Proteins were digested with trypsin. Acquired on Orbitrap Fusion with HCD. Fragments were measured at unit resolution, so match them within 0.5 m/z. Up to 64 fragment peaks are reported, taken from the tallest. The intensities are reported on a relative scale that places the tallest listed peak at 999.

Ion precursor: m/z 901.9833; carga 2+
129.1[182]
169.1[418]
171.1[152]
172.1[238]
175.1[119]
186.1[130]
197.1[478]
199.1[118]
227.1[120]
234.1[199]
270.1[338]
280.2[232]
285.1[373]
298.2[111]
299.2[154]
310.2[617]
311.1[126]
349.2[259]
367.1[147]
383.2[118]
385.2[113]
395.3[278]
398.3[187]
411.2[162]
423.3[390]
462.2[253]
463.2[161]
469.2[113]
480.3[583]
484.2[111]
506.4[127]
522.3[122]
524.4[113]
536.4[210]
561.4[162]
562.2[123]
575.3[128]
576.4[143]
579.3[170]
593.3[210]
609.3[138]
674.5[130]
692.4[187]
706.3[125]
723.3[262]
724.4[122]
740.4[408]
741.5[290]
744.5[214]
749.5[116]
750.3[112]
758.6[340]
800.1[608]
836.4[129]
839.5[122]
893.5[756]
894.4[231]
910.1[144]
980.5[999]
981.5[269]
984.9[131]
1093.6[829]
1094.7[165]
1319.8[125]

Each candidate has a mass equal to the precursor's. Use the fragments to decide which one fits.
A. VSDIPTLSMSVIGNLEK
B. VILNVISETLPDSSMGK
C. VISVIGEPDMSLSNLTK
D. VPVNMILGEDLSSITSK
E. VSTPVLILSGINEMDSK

It is E, VSTPVLILSGINEMDSK.

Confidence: 0.99
What each peak is:
980.5 y9
1093.6 y10
893.5 y8
800.1 y15-H2O^2+
480.3 y4
169.1 b2-H2O
758.6 y14^2+
270.1 b3-H2O
981.5 y9 M+1
723.3 y6
349.2 y3
462.2 y4-H2O
894.4 y8 M+1
234.1 y2
692.4 b7-H2O
129.1 y1-H2O
579.3 b6-H2O
1094.7 y10 M+1
367.1 b4-H2O
609.3 y5
836.4 y7
706.3 y6-NH3
1319.8 y12
724.4 y6 M+1
385.2 b4
484.2 b5